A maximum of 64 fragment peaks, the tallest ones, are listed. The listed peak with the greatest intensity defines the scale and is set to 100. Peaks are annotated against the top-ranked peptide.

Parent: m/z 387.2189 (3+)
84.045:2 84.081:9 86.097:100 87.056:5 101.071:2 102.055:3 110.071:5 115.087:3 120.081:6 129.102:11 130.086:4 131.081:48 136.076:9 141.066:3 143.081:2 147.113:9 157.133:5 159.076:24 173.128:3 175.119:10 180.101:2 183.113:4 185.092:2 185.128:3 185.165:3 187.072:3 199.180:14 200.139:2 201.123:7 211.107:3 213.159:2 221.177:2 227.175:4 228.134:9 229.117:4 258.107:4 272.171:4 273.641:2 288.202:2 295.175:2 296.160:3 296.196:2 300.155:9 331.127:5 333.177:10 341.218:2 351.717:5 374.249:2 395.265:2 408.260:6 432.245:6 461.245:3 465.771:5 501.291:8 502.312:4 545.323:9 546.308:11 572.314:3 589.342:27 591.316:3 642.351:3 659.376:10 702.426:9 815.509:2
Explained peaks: 147.113 y1 | 374.249 y3 | 502.312 y4 | 589.342 y5 | 295.175 y5 2+ | 702.426 y6 | 351.717 y6 2+ | 815.509 y7 | 408.260 y7 2+ | 465.771 y8 2+ | 501.291 y9 2+ | 159.076 b2 | 129.102 y1-H2O | 130.086 y1-NH3 | 572.314 y5-NH3 | 141.066 b2-H2O | 131.081 a2 | 115.087 internal AA-CO | 143.081 internal AA | 173.128 internal IS-CO | 183.113 internal IS-H2O | 187.072 internal AD | 199.180 internal LI-CO | 201.123 internal IS | 227.175 internal LI | 229.117 internal DL | 258.107 internal AAD | 300.155 internal ADL | 84.045 imm. Q-NH3 | 84.081 imm. K-NH3 | 86.097 imm. L/I | 101.071 imm. Q
Shortlist:
1. SAADLISQARK | confident
Formula: C48H86N16O17; Theoretical neutral mass: 1158.6357 Da; Precursor mass error: -0.7 ppm; Matched intensity: 69%; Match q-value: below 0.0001; Protein's organism: Homo sapiens; Measured neutral mass: 1158.635 Da; Residues the ladder does not order: S1-A2, A9-R10
Looks chimeric with: LNLVGEK, charge 2, m/z 386.73; its peaks: 228.134 b2 | 333.177 y3 | 341.218 b3 | 432.245 y4 | 659.376 y6

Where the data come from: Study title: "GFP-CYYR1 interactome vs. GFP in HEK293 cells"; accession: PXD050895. Derived from Homo sapiens. Conditions of this sample: strain: HEK293; material: cell lysate; extract: GFP-Trap affinity pull-down. Proteins were subjected to digestion with trypsin. Spectra from Q Exactive HF-X, fragmentation method HCD.